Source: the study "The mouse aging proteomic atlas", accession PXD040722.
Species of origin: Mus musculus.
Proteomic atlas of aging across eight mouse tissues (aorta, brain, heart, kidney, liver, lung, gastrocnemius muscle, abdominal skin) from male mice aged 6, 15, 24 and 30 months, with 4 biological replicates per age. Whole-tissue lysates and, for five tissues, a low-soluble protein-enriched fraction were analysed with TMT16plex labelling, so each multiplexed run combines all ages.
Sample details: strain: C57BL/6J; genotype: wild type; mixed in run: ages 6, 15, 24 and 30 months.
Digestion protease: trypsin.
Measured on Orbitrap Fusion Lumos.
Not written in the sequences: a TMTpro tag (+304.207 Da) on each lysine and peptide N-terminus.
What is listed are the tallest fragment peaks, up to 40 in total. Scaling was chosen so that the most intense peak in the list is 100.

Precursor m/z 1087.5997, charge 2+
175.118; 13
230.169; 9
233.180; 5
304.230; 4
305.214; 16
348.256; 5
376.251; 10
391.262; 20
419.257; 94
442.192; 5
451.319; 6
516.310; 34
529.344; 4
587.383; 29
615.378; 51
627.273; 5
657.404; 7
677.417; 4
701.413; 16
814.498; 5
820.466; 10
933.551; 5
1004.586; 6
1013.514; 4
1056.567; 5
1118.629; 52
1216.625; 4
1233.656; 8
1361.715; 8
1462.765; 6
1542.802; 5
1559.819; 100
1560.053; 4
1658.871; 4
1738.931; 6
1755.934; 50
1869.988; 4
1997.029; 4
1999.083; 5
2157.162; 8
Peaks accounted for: 175.118 is y1, 529.344 is y4, 657.404 is y5, 820.466 is y6, 933.551 is y7, 1004.586 is y8, 1118.629 is y9, 1233.656 is y10, 1361.715 is y11, 1462.765 is y12, 1559.819 is y13, 1658.871 is y14, 1755.934 is y15, 419.257 is b1, 516.310 is b2, 615.378 is b3, 1056.567 is b7, 1216.625 is y10-NH3, 1542.802 is y13-NH3, 391.262 is a1, 587.383 is a3, 442.192 is internal-PTQD, 627.273 is internal-PTQDNA, 305.214 is tag ion
Peptide: NPVPTQDNALYQQLLR (confidence 0.99)
Precursor mass error: +1.5 ppm
Backbone bonds with an ion: 13 of 15
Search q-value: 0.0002
Taxon: Mus musculus
Order not fixed by the main ion series: Q13-L15